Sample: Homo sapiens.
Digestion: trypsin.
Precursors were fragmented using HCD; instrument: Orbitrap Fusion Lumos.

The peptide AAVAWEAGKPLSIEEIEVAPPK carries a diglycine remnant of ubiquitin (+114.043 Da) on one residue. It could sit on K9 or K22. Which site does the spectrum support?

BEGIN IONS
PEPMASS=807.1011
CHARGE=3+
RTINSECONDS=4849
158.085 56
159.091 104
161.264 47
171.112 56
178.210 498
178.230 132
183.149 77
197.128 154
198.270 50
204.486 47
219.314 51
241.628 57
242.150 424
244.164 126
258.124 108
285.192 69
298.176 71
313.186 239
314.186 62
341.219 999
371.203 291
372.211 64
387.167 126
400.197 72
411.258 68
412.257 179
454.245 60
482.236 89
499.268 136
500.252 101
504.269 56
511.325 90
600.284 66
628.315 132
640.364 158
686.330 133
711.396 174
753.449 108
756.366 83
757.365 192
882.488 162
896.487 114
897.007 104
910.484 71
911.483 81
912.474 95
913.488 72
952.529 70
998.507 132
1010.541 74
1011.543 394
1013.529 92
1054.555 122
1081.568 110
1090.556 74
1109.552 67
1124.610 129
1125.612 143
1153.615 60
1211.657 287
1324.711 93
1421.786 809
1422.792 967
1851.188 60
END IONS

Evidence: y_3 at 341.219, y_9 at 1011.543 and y_13 at 1421.786. Fits K9. Does not fit K22. Site assignment: K9 (AAVAWEAGK[+114.0429]PLSIEEIEVAPPK).

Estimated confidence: 0.99
Explained peaks: 341.219: y_3; 1422.792: y_13 M+1; 1421.786: y_13; 242.150: b_3; 1011.543: y_9; 371.203: int(AGK[+114.0429]); 1211.657: y_11; 313.186: b_4; 412.257: y_4; 711.396: y_13++; 882.488: y_8; 640.364: y_6; 1125.612: y_10 M+1; 499.268: b_5; 628.315: b_6; 998.507: b_9; 1124.610: y_10; 387.167: int(AWE); 244.164: y_2; 896.487: y_16++; 258.124: int(AW); 753.449: y_7; 159.091: immonium W; 1324.711: y_12; 511.325: y_5; 756.366: b_8; 298.176: int(PLS); 285.192: a_4; 411.258: int(PLSI); 171.112: y_3++